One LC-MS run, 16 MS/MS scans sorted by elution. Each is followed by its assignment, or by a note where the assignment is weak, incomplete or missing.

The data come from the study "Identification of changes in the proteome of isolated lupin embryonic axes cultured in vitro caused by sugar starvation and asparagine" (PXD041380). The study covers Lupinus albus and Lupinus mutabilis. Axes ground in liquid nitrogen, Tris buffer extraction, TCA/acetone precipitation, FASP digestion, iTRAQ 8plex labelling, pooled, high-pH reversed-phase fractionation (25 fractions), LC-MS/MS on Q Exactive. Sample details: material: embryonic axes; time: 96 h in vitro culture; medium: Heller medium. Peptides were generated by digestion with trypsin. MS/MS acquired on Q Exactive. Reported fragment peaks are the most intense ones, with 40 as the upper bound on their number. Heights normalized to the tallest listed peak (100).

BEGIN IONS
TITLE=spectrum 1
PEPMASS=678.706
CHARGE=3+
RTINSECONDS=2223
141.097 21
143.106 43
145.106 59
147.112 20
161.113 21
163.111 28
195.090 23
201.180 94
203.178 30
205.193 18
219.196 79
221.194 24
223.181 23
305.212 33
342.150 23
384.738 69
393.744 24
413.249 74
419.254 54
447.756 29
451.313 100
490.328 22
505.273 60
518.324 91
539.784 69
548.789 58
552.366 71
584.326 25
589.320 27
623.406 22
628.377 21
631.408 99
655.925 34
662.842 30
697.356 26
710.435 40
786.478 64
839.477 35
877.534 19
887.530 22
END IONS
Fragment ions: 451.313 y1 | 552.366 y2 | 623.406 y3 | 710.435 y4 | 839.477 y5 | 419.254 b1 | 518.324 b2 | 631.408 b3 | 384.738 b4++ | 413.249 b5++ | 447.756 b6++ | 505.273 b7++ | 548.789 b8++ | 662.842 b10++ | 539.784 b8-H2O++ | 589.320 b9-H2O++ | 697.356 b11-H2O++ | 490.328 a2 | 305.212 cleaved tag
Ranked matches:
- [iTRAQ8plex]-NVIHGS[Dehydrated]DSVESATK[iTRAQ8plex] (0.80)
- [iTRAQ8plex]-NVIHGSD[Dehydrated]SVESATK[iTRAQ8plex] (0.05)
The doubt is over which residue is modified.

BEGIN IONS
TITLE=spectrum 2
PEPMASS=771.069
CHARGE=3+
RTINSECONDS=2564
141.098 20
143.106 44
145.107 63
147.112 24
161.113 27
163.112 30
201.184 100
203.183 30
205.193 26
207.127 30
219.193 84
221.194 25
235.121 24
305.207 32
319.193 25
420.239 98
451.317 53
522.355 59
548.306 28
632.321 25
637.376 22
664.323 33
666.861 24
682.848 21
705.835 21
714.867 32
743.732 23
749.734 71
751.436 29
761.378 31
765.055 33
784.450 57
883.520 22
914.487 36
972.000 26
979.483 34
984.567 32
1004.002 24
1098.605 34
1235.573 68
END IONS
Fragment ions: 451.317 y1 | 522.355 y2 | 637.376 y3 | 319.193 y3++ | 784.450 y4 | 883.520 y5 | 984.567 y6 | 1098.605 y7 | 666.861 y9++ | 420.239 b1 | 548.306 b2 | 979.483 b6 | 664.323 b9++ | 714.867 y10-H2O++ | 705.835 b10-H2O++ | 749.734 p-CH4SO+++ | 765.055 p-H2O+++
Ranked matches:
- [iTRAQ8plex]-N[Deamidated]QVAM[Oxidation]NPHNTVFDAK[iTRAQ8plex] (0.98)
PTMs: an iTRAQ 8-plex tag on the N-terminus, deamidation on N1, oxidation on M5 and an iTRAQ 8-plex tag on K15; Protein: Heat shock 70 kDa protein (Lalb_Chr13g0300741, A0A6A4PJK5)

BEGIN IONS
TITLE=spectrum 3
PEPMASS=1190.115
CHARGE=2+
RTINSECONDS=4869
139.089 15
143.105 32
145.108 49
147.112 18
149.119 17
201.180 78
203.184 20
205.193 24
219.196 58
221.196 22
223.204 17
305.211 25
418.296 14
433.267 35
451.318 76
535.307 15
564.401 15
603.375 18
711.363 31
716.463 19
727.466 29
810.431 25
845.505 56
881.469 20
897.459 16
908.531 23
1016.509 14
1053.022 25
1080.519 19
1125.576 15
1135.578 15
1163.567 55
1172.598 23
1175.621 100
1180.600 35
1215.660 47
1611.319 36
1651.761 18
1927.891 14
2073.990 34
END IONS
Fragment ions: 451.318 y1 | 564.401 y2 | 727.466 y3 | 1215.660 y7 | 535.307 b2 | 810.431 b4 | 897.459 b5 | 1163.567 b7 | 1651.761 b11 | 1927.891 b13 | 1016.509 b6-H2O | 1180.600 p-H2O++ | 305.211 cleaved tag
Ranked matches:
- [iTRAQ8plex]-TEFQSHEPEFDYLK[iTRAQ8plex] selected as M+1 (0.99)
PTMs: an iTRAQ 8-plex tag on the N-terminus and an iTRAQ 8-plex tag on K14

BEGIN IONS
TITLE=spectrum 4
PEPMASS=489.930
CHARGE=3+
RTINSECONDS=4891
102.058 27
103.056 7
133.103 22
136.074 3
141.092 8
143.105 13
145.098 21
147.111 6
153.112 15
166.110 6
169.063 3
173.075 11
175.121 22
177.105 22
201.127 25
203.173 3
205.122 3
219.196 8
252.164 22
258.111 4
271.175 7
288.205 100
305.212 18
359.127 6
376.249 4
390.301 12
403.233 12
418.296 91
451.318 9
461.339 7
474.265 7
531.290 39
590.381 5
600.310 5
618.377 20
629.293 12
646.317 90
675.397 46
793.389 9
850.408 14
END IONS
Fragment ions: 175.121 y1 | 288.205 y2 | 403.233 y3 | 474.265 y4 | 531.290 y5 | 646.317 y6 | 793.389 y7 | 850.408 y8 | 418.296 b1 | 618.377 b3 | 675.397 b4 | 271.175 y2-NH3 | 629.293 y6-NH3 | 390.301 a1 | 461.339 a2 | 590.381 a3 | 258.111 internal-AEG | 305.212 cleaved tag
Ranked matches:
- [iTRAQ8plex]-LAEGFN[Deamidated]GADLR (0.99)
PTMs: an iTRAQ 8-plex tag on the N-terminus and deamidation on N6

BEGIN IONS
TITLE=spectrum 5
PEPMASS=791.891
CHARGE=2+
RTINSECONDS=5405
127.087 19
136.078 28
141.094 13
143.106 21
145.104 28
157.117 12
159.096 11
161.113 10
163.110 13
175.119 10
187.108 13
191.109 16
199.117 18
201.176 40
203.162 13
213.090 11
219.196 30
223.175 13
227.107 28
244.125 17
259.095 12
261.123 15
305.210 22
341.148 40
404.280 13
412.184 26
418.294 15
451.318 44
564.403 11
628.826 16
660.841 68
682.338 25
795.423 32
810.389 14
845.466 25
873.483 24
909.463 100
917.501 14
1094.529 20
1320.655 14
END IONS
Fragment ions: 682.338 b3 | 795.423 b4 | 909.463 b5 | 1320.655 b9 | 845.466 b5-CH4SO | 305.210 cleaved tag
Ranked matches:
- [iTRAQ8plex]-TM[Oxidation]EINPENAIM (0.45)
- none of these (0.55)

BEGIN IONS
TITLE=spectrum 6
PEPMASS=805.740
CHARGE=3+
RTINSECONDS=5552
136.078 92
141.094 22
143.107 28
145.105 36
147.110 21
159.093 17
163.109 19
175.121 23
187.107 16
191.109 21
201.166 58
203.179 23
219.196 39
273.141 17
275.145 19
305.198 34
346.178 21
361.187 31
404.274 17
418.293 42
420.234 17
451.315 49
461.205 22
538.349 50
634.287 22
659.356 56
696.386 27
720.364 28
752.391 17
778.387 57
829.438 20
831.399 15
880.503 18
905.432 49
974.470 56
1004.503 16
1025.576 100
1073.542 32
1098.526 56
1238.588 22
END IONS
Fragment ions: 175.121 y1 | 361.187 y3 | 634.287 y6 | 905.432 y9 | 1004.503 y10 | 831.399 y16++ | 1098.526 b7
Ranked matches:
- [iTRAQ8plex]-M[Oxidation]ISTSEEIAQVGTISAN[Deamidated]GER selected as M+1 (0.70)
- none of these (0.30)

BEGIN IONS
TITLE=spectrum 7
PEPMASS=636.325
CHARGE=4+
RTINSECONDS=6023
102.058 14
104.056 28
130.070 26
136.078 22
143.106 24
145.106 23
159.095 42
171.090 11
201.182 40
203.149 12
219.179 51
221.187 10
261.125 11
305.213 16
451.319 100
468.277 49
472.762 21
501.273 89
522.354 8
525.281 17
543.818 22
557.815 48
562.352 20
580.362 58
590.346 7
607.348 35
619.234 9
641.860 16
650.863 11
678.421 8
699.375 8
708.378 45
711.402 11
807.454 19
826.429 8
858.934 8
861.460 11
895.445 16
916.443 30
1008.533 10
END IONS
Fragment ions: 451.319 y1 | 580.362 y2 | 711.402 y3 | 826.429 y4 | 468.277 b1 | 807.454 b4 | 472.762 b5++ | 501.273 b6++ | 557.815 b7++ | 607.348 b8++ | 650.863 b9++ | 708.378 b10++ | 858.934 b12++ | 916.443 b13++ | 562.352 y2-H2O | 641.860 b9-H2O++ | 699.375 b10-H2O++ | 136.078 imm(Y) | 305.213 cleaved tag
Ranked matches:
- [iTRAQ8plex]-YPIEHGIVSN[Deamidated]WDDMEK[iTRAQ8plex] (0.98)
PTMs: an iTRAQ 8-plex tag on the N-terminus, deamidation on N10 and an iTRAQ 8-plex tag on K16

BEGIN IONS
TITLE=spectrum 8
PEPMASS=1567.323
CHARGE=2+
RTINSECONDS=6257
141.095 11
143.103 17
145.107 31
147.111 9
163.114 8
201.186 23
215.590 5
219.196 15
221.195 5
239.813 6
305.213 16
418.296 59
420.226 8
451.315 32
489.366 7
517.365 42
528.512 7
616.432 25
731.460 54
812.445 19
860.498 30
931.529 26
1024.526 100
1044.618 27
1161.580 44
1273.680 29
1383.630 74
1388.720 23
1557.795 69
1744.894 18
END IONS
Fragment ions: 451.315 y1 | 812.445 y4 | 1024.526 y6 | 1161.580 y7 | 1744.894 y13 | 418.296 b1 | 517.365 b2 | 616.432 b3 | 731.460 b4 | 860.498 b5 | 931.529 b6 | 1044.618 b7 | 1273.680 b9 | 1388.720 b10 | 489.366 a2 | 1557.795 p-H2O++ | 305.213 cleaved tag
Ranked matches:
- [iTRAQ8plex]-LVVDEAINDDNSVVALHPDTMEK[iTRAQ8plex] selected as M+1 (0.99)
PTMs: an iTRAQ 8-plex tag on the N-terminus and an iTRAQ 8-plex tag on K23

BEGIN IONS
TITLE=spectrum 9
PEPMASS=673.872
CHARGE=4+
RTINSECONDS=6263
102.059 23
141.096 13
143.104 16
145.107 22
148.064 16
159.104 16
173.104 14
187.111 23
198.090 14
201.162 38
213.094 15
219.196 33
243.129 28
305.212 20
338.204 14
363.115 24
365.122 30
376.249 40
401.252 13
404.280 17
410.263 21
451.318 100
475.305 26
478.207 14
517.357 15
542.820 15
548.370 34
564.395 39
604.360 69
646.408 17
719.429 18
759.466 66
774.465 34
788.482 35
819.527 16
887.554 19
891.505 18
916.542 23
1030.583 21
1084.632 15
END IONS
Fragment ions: 451.318 y1 | 564.395 y2 | 819.527 y5 | 410.263 y5++ | 376.249 b1 | 604.360 b3 | 788.482 b5 | 916.542 b6 | 1030.583 y8-H2O | 1084.632 b8-H2O | 305.212 cleaved tag
Ranked matches:
- [iTRAQ8plex]-AVEAIQSVEIIEGN[Deamidated]GGPGTIK[iTRAQ8plex] selected as M+1 (0.65)
- none of these (0.35)

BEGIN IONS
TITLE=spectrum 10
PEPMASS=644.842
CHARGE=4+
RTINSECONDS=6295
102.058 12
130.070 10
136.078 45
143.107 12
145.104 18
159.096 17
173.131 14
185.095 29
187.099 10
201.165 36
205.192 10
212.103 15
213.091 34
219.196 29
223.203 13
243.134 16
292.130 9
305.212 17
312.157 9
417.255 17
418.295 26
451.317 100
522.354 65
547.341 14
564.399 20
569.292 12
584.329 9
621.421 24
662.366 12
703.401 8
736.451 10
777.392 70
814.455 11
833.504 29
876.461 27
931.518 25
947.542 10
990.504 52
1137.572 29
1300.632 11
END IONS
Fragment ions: 451.317 y1 | 522.354 y2 | 621.421 y3 | 736.451 y4 | 833.504 y5 | 417.255 y5++ | 947.542 y6 | 418.295 b1 | 547.341 b2 | 662.366 b3 | 777.392 b4 | 876.461 b5 | 990.504 b6 | 1137.572 b7 | 1300.632 b8 | 212.103 internal-NP | 292.130 internal-YQ | 312.157 internal-PDV | 136.078 imm(Y) | 305.212 cleaved tag
Ranked matches:
- [iTRAQ8plex]-LEDDVNFYQTVNPDVAK[iTRAQ8plex] selected as M+1 (0.95)
PTMs: an iTRAQ 8-plex tag on the N-terminus and an iTRAQ 8-plex tag on K17

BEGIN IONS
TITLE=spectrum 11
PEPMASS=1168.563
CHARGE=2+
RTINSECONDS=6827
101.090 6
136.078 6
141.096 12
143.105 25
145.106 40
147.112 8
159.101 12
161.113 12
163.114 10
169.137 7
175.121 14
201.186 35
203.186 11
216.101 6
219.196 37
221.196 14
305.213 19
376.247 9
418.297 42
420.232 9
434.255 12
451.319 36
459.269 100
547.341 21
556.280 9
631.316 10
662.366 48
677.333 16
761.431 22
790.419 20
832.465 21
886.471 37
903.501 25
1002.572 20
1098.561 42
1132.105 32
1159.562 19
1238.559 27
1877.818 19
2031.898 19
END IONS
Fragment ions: 175.121 y1 | 459.269 y5 | 631.316 y7 | 886.471 y10 | 1098.561 y12 | 418.297 b1 | 547.341 b2 | 662.366 b3 | 761.431 b4 | 832.465 b5 | 1238.559 b8 | 1159.562 p-H2O++ | 305.213 cleaved tag
Ranked matches:
- [iTRAQ8plex]-LEDVAC[Methylthio]QEPDAALGN[Deamidated]GGLGR (0.98)
PTMs: an iTRAQ 8-plex tag on the N-terminus, methylthio (MMTS) blocking on C6 and deamidation on N15; Protein: Alpha-1,4 glucan phosphorylase (Lalb_Chr06g0175051, A0A6A4QE98)

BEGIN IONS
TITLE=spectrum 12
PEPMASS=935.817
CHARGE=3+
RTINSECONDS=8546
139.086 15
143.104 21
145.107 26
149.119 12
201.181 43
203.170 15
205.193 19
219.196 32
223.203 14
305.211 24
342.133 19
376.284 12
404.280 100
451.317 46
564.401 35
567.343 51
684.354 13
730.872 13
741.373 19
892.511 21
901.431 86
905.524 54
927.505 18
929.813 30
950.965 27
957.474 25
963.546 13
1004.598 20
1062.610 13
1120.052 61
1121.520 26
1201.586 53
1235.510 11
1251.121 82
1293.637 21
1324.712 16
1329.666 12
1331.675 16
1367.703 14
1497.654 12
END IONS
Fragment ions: 451.317 y1 | 564.401 y2 | 905.524 y5 | 1004.598 y6 | 1367.703 y9 | 684.354 y9++ | 741.373 y10++ | 957.474 y14++ | 1120.052 y17++ | 1201.586 y18++ | 404.280 b1 | 567.343 b2 | 892.511 b5 | 963.546 b6 | 1062.610 b7 | 1324.712 b9 | 376.284 a1 | 929.813 p-H2O+++ | 305.211 cleaved tag
Ranked matches:
- [iTRAQ8plex]-VYPLDAVFDNPEDVPEDIK[iTRAQ8plex] with a sodium ion in place of a proton (+21.982 Da); the site is not settled (0.90)
Protein: Enoyl-[acyl-carrier-protein] reductase [NADH], chloroplastic (Lalb_Chr03g0024781, A0A6A5PJT6)

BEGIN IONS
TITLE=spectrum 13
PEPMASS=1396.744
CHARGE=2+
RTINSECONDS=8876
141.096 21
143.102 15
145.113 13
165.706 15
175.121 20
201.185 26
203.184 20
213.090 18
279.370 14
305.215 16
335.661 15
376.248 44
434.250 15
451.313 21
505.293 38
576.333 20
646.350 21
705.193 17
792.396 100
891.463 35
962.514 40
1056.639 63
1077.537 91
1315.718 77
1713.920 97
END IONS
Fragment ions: 175.121 y1 | 646.350 y6 | 1056.639 y10 | 1315.718 y13 | 1713.920 y17 | 376.248 b1 | 505.293 b2 | 576.333 b3 | 792.396 b5 | 891.463 b6 | 962.514 b7 | 1077.537 b8
Ranked matches:
- [iTRAQ8plex]-AEATDVAN[Deamidated]AVLDGSDAILLGAETLR selected as M+2 (0.90)
PTMs: an iTRAQ 8-plex tag on the N-terminus and deamidation on N8

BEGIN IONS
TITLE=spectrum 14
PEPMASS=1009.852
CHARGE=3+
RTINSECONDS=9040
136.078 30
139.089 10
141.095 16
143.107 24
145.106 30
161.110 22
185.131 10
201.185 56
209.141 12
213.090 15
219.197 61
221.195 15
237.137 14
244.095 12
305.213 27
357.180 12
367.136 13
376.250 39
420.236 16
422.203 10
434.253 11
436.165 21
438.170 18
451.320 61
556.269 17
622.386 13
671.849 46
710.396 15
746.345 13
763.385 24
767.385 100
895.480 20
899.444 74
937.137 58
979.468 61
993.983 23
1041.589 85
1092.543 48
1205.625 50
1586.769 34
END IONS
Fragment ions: 1041.589 y9 | 1586.769 y14 | 376.250 b1 | 767.385 b4 | 979.468 b6 | 1092.543 b7 | 1205.625 b8 | 671.849 b9++ | 993.983 b15++ | 305.213 cleaved tag
Ranked matches:
- [iTRAQ8plex]-AFEDPDIIHVDDTVDPVRDLEIIS (0.90)
PTMs: an iTRAQ 8-plex tag on the N-terminus

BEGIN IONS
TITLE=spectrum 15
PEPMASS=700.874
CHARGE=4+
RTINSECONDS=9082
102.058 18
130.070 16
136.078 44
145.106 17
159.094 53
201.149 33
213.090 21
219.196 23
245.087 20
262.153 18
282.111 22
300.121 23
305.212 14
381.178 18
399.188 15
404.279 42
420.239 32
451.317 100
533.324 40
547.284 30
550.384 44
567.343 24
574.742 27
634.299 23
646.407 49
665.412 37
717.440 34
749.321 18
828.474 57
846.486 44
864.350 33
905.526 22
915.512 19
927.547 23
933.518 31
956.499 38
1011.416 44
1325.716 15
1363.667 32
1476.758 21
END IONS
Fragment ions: 451.317 y1 | 905.526 y5 | 1476.758 y10 | 404.279 b1 | 567.343 b2 | 136.078 imm(Y) | 305.212 cleaved tag
Ranked matches:
- [iTRAQ8plex]-VYPLDAVFDN[Deamidated]LEDVPEDIK[iTRAQ8plex] (0.45)
- [iTRAQ8plex]-VYPLDAVFDNLEDVPEDIK[iTRAQ8plex] selected as M+1 (0.05)
- none of these (0.50)
Deamidation and a 13C precursor both add about 1 Da.

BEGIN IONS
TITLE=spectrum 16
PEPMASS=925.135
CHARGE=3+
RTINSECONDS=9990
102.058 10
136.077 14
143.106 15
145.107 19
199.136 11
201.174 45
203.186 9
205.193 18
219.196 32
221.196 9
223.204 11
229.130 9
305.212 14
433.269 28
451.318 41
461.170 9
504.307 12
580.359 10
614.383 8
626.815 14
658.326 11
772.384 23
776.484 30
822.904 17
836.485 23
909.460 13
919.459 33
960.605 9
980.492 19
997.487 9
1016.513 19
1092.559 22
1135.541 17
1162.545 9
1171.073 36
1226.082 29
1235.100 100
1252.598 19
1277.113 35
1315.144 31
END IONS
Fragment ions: 451.318 y1 | 614.383 y2 | 1016.513 y6 | 997.487 y15++ | 1135.541 y17++ | 1171.073 y18++ | 433.269 b1 | 504.307 b2 | 909.460 b5 | 980.492 b6 | 1162.545 y18-NH3++ | 919.459 p-NH3+++ | 136.077 imm(Y) | 305.212 cleaved tag
Ranked matches:
- [iTRAQ8plex]-QAFEEAIAELDTLGEESYK[iTRAQ8plex] plus a sodium ion in place of a proton (+21.982 Da), site not determined (0.40)
- none of these (0.60)